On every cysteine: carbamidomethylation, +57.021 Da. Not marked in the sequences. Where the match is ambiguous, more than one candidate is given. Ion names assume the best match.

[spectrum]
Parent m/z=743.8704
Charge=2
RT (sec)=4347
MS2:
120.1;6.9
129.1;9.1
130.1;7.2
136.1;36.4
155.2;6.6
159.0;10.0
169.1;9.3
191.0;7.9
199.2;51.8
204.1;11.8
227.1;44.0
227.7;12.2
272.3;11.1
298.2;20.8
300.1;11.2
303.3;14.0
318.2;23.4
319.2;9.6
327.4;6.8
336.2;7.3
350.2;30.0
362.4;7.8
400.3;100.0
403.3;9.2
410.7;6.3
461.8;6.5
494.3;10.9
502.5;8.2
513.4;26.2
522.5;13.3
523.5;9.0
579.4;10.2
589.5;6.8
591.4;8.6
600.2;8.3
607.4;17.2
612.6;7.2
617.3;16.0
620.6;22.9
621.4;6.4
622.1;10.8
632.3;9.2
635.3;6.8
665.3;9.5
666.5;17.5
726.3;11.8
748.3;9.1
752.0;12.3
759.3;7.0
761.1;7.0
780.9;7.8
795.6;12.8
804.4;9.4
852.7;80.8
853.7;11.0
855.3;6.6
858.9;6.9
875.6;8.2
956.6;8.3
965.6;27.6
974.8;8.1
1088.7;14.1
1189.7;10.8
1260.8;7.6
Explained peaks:
| m/z | ion |
|---|---|
| 136.1 | imm. Y |
| 155.2 | b2-H2O+ |
| 303.3 | y2+ |
| 318.2 | b3-H2O+ |
| 336.2 | b3+ |
| 494.3 | a4+ |
| 522.5 | b4+ |
| 579.4 | y4+ |
| 607.4 | a5+ |
| 617.3 | b5-H2O+ |
| 635.3 | b5+ |
| 666.5 | y5+ |
| 795.6 | y6+ |
| 852.7 | y7+ |
| 853.7 | y7+ M+1 |
| 965.6 | y8+ |
Sequences that fit:
1. ATYWLGESYLQR | 0.99
Monoisotopic mass: 1485.7252 Da
Share of listed intensity explained: 32%
Cleavages seen: 7 of 11
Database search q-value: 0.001
Neutral mass: 1485.726 Da
Stretches of unproven order: A1-Y3, Y9-L10, Q11-R12

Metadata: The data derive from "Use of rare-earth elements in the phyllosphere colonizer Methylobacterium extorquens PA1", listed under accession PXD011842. Sample from Methylorubrum extorquens PA1. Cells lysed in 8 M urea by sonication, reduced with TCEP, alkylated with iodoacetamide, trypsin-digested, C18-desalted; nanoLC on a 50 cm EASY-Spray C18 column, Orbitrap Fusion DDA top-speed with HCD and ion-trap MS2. Recorded for this sample: strain: PA1; material: bacterial cells. Proteolytic enzyme: trypsin. These are HCD spectra acquired on Orbitrap Fusion. Fragment masses are of low resolution, good to about 0.5 m/z.